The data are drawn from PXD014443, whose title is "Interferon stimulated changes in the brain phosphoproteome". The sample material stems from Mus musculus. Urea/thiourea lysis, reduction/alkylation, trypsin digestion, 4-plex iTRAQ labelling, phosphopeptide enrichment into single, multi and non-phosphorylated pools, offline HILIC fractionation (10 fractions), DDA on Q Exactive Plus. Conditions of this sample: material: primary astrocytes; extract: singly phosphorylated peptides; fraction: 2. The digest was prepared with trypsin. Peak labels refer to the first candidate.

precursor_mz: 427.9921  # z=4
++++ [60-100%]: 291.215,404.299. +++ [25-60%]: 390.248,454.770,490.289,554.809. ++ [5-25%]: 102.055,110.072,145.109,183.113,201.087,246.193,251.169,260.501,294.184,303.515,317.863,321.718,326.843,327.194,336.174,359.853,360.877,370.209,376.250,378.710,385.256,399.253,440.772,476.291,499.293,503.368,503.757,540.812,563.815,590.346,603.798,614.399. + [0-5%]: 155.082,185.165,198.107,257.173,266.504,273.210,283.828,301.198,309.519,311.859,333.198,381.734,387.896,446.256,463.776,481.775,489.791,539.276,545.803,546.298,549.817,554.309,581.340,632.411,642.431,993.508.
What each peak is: Imm-E = 102.06, Imm-H = 110.07, whole tag = 145.11, internal EA = 201.09, y1 = 291.22, b3-98(2+) = 321.72, b5(3+) = 336.17, b6(3+) = 359.85, b4-98(2+) = 390.25, y2 = 404.30, b5-98(2+) = 454.77, b6-98(2+) = 490.29, y3 = 503.37, b5(2+) = 503.76, b6(2+) = 539.28, b7-98(2+) = 554.81, b7(2+) = 603.80, y4-18 = 614.40, y4 = 632.41, b3-98 = 642.43
Proposed sequence: (itraq4)-RK(itraq4)S(ph)HEAEVLK(itraq4), confident, 99%
Modified residues: an iTRAQ 4-plex tag on the N-terminus, an iTRAQ 4-plex tag on K2, phosphorylation on S3 and an iTRAQ 4-plex tag on K10
Elemental formula: C63[13C]9H126N20[15N]3O22P
Calculated monoisotopic mass: 1707.9398 Da
Matched intensity: 58%
Bond coverage: 5 of 9
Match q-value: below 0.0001
Residues the ladder does not order: R1-E5